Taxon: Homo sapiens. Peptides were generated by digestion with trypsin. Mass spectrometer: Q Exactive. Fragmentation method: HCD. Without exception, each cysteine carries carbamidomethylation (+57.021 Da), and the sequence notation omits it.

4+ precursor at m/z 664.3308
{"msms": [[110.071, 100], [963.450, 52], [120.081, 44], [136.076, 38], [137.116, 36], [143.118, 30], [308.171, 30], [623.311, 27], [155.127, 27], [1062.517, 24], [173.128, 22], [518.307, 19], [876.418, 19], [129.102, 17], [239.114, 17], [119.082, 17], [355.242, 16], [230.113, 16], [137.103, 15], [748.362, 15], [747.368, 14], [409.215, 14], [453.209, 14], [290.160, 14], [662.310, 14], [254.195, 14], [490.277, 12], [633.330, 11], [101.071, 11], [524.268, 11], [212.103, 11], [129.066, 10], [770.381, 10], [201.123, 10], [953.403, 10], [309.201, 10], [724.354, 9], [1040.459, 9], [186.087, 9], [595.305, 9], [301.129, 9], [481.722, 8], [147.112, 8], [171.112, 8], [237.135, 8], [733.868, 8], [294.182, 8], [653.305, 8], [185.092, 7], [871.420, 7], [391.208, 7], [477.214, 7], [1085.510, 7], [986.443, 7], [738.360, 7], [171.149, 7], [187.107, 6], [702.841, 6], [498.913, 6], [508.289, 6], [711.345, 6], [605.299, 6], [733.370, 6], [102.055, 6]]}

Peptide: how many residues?
24 amino acid residues.

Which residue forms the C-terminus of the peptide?
K, that is, lysine.

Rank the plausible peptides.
{"AVHTVDFTADK(+8.01)YHVVSGADDYTVK(+8.01)": "99%"}

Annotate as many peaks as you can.
155.127  y1
254.195  y2
355.242  y3
518.307  y4
633.330  y5
748.362  y6
876.418  y8
963.450  y9
1062.517  y10
595.305  y16 3+
171.112  b2
308.171  b3
409.215  b4
508.289  b5
623.311  b6
770.381  b7
871.420  b8
747.368  b13 2+
137.116  y1-H2O
290.160  b3-H2O
391.208  b4-H2O
490.277  b5-H2O
605.299  b6-H2O
738.360  b13-H2O 2+
143.118  a2
101.071  internal GA-CO
129.066  internal GA
173.128  internal TV-CO
187.107  internal VS
201.123  internal TV
237.135  internal VH
239.114  internal HT
301.129  internal YH
453.209  internal HTVD
110.071  Imm-H
120.081  Imm-F
136.076  Imm-Y